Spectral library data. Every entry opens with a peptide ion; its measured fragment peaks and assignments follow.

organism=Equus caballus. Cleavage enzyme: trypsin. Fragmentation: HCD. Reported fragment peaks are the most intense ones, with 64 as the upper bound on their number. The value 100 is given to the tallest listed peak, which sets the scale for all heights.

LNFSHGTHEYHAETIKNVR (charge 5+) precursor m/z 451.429
```
143.118   31
147.113   24
158.092   13 [y1-NH3]
159.077   26 [int GT]
171.113   15
173.129   29
175.119   100 [y1]
183.113   36
185.165   21
187.144   88 [int TI-CO]
195.088   19 [int HG]
200.140   15 [a2]
201.124   15
209.104   13 [int HA]
215.139   17 [int TI]
217.098   15
225.099   33 [int SH]
228.135   14 [b2]
234.124   39
244.166   20
249.099   16
249.159   20
255.146   14
266.125   52
272.172   86
274.188   18 [y2]
301.130   27 [int YH]
371.206   20 [y3-NH3]
388.230   98 [y3]
448.238   13
448.727   13
463.241   18
465.772   27 [y8²⁺]
498.266   30
499.295   14 [y4-NH3]
516.326   89 [y4]
534.304   44 [y9²⁺]
535.258   40
552.272   26
558.603   14
594.367   29
597.341   88
597.967   19 [y15³⁺]
598.323   18
615.834   15 [y10²⁺]
626.326   17
626.979   14 [y16³⁺]
627.316   19 [y16³⁺+i]
629.408   27 [y5]
632.861   13
640.372   15
648.346   27
656.341   23
680.351   17 [y11²⁺]
707.446   32
730.462   43 [y6]
731.454   14
737.878   20
738.368   23
827.922   23 [y14²⁺]
859.497   50 [y7]
922.512   27
930.537   66 [y8]
1067.598   16 [y9]
```
Certainty: secure, 99%

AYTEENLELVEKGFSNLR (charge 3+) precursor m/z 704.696
```
140.071   6
147.113   6
155.081   6
159.092   13
171.113   6
173.128   24
175.119   29 [y1]
183.149   6
185.092   9
185.165   9
187.108   6
192.102   6
199.108   6
200.140   7 [int NL-CO]
201.124   10
203.102   19 [int TE-CO]
207.113   100 [a2]
213.086   11 [int TE-H2O]
215.140   7 [int LE-CO]
226.083   8 [int EN-H2O]
226.118   6
226.155   6
227.103   6
228.134   11 [int NL]
231.097   18 [int TE]
235.107   23 [b2]
240.134   12 [int EK-H2O]
241.082   8
243.134   10 [int LE]
244.092   13 [int EN]
244.166   6
258.144   6 [int EK]
318.145   7 [b3-H2O]
336.156   7 [b3]
339.166   7 [int ENL-H2O]
355.124   9 [int EEN-H2O]
357.177   10 [int ENL]
373.136   6 [int EEN]
411.234   7 [y7²⁺]
468.210   6
474.183   6 [int TEEN]
486.221   6 [int EENL]
489.278   12 [y4]
581.833   6 [y10²⁺]
587.268   6
636.345   11 [y5]
646.352   7 [y11²⁺]
676.344   11 [y6-NH3]
693.367   66 [y6]
695.367   6
702.894   6 [y12²⁺]
759.912   9 [y13²⁺]
760.424   7
821.462   35 [y7]
824.438   15 [y14²⁺]
888.959   9 [y15²⁺]
894.421   7
933.501   7
939.486   16 [y16²⁺]
950.506   52 [y8]
952.497   6
1049.576   40 [y9]
1162.658   30 [y10]
1291.704   20 [y11]
```
Certainty: probable, 90%

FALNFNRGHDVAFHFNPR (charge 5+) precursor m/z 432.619
```
157.133   60 [int AL-CO]
158.092   6 [y1-NH3]
167.081   9
171.113   7 [int VA]
175.119   34 [y1]
183.113   11
185.129   11 [int AL]
187.108   10
191.118   41 [a2]
200.139   6 [int LN-CO]
208.953   12
210.950   16
219.112   15 [b2]
228.133   11 [int LN]
234.123   11 [int NF-CO]
255.145   22 [y2-NH3]
257.139   11 [int FH-CO]
262.117   7 [int NF]
272.171   30 [y2]
285.134   17 [int FH]
335.674   50 [y5²⁺]
349.676   8
356.170   6 [int AFH]
364.168   15
369.196   9
386.214   27 [y3]
409.210   13 [y6²⁺]
412.674   12
413.700   7
416.297   8
421.188   46
426.669   7
444.727   11 [y7²⁺]
449.220   7
456.727   11
470.722   16
477.732   10
494.260   13 [y8²⁺]
506.242   13
513.257   8
533.283   100 [y4]
551.775   6 [y9²⁺]
562.780   7
566.420   6
571.948   14 [y14³⁺]
580.261   12
609.963   15 [y15³⁺]
610.298   20 [y15³⁺+i]
613.955   6
628.377   13
651.369   6
670.342   60 [y5]
726.347   6
727.327   17
817.410   41 [y6]
824.344   6
841.370   25
888.447   33 [y7]
897.431   6
898.434   6
987.513   8 [y8]
1011.471   7
1130.554   8
1158.538   8
```
Certainty: secure, 99%

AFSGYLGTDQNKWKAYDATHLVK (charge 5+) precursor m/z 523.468
```
141.066   6 [int GT-H2O]
145.061   7 [int SG]
147.113   21 [y1]
159.077   6 [int GT]
159.092   11 [immonium W]
162.092   7
171.113   5 [int LG]
191.118   100 [a2]
193.097   28 [int GY-CO]
207.113   19 [int FS-CO]
219.113   22 [b2]
221.092   9 [int GY]
223.156   5 [int HL-CO]
235.107   7 [int FS]
244.093   7 [int DQ]
246.181   16 [y2]
249.160   22
251.151   8 [int HL]
256.093   6
274.121   4
290.114   6 [int SGY-H2O]
298.155   5
308.124   30 [int SGY]
337.152   5
345.158   5 [b4-H2O]
359.265   11 [y3]
423.235   5 [int ATHL]
480.223   5
496.325   9 [y4]
498.244   5
506.254   6
515.260   6
538.262   6
573.322   4 [y10²⁺]
597.375   7 [y5]
637.330   5
640.334   6
653.002   7
659.006   14 [y17³⁺]
659.349   14
659.675   10
668.414   15 [y6]
696.702   7 [y18³⁺]
701.324   7
772.364   9
783.438   21 [y7]
787.408   5
800.389   9
808.880   8
813.363   4
830.378   10
842.940   6 [y14-NH3²⁺]
851.440   7
865.420   10
871.435   6
900.459   5 [y15-NH3²⁺]
908.969   8 [y15²⁺]
914.954   5
946.500   23 [y8]
979.499   5 [y17-NH3²⁺]
988.006   13 [y17²⁺]
1017.538   28 [y9]
1145.634   8 [y10]
1331.717   4 [y11]
```
Certainty: secure, 99%